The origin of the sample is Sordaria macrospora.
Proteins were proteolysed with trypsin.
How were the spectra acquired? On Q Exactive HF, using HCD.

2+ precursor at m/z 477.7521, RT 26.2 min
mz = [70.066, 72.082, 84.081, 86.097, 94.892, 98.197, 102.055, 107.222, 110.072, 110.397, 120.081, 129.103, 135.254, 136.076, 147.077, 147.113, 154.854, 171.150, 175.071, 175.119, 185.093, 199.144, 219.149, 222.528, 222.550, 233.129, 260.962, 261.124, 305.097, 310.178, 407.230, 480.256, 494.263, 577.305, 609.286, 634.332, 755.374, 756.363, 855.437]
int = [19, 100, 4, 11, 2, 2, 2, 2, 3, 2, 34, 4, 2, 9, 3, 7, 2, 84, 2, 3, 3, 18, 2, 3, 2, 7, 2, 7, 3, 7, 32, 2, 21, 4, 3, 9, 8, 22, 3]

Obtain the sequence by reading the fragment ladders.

The precursor has m/z 477.7521 and charge 2+, which gives a neutral mass of 953.490 Da.

y series (read from the C-terminus; start 19.018, water plus a proton):
y1 147.113: +128.095 = K
y2 310.178: +163.065 = Y
y3 407.230: +97.052 = P
y4 494.263: +87.033 = S
y5 609.286: +115.023 = a gap consistent with D
y6 756.363: +147.077 = F
y7 855.437: +99.074 = V
MH+ - last y ion: 99.06 = V

Putting the steps together: VVF{115.023}SPYK. This is not a full sequence.

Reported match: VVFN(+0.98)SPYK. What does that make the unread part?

115.023 = N(+0.98) (calculated 115.027)
The peptide's calculated mass is 953.486 Da.

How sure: 99%
Identified fragments: 70.066: P immonium | 72.082: V immonium | 84.081: K-NH3 immonium | 120.081: F immonium | 129.103: y1-H2O | 136.076: Y immonium | 147.113: y1 | 171.150: a2 | 185.093: internal-SP | 199.144: b2 | 233.129: internal-PY-CO | 261.124: internal-PY | 310.178: y2 | 407.230: y3 | 494.263: y4 | 609.286: y5 | 756.363: y6 | 855.437: y7